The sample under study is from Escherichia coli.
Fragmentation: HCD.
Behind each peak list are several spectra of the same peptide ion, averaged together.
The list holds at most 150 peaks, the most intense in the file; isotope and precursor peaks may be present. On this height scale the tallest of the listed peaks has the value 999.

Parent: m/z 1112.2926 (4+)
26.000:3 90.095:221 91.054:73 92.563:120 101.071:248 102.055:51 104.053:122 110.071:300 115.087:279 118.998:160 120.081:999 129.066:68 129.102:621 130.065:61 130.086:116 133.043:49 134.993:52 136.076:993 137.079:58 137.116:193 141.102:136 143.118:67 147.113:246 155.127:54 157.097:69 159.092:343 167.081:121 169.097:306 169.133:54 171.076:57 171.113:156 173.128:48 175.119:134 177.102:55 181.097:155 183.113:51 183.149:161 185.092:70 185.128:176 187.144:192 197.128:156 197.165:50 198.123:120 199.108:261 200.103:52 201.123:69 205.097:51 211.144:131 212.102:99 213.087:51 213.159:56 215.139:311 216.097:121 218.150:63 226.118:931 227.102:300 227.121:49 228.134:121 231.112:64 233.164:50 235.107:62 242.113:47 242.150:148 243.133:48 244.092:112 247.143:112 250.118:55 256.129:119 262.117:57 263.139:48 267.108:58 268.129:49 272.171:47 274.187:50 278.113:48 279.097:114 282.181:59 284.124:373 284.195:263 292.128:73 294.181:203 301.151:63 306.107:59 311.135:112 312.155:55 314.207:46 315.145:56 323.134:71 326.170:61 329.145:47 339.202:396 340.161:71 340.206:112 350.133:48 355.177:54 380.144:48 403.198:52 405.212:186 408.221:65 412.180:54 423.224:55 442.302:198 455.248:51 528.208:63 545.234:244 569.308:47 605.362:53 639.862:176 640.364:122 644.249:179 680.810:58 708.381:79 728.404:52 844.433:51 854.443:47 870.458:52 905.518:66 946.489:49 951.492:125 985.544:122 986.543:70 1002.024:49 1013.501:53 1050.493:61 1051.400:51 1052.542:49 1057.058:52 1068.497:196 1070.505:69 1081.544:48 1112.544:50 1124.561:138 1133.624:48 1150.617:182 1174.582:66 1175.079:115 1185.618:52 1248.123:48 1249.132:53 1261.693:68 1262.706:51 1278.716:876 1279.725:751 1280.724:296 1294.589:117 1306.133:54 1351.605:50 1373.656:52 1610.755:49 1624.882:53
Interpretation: KTLVYCSEGSPEGFN[Deamidated]PQLFTSGTTYDASSVPLYNRLVEFK, fairly confident
Modified residues: deamidation on N15 | Elemental formula: C201H301N47O65S | Protein's organism: Escherichia coli
Fragment assignments: 101.071 imm. Q; 102.055 imm. E; 120.081 imm. F; 129.102 y1-H2O; 130.086 y1-NH3; 136.076 imm. Y; 137.079 imm. Y isotope; 147.113 y1; 242.113 internal-GSP; 284.124 internal-PEG; 294.181 y2; 314.207 internal-TLV; 339.202 internal-PQL; 340.206 internal-PQL isotope; 350.133 internal-YDA; 380.144 internal-TYD; 405.212 y3-H2O; 423.224 y3; 442.302 b4; 605.362 b5; 639.862 y10++; 640.364 y10++ isotope; 708.381 b6; 905.518 y7; 1050.493 b10-H2O; 1068.497 b10; 1174.582 y21++; 1175.079 y21++ isotope; 1248.123 y22++; 1261.693 y10-NH3; 1262.706 y10-NH3 isotope; 1278.716 y10; 1279.725 y10 isotope; 1280.724 y10 2nd isotope; 1294.589 b12; 1351.605 b13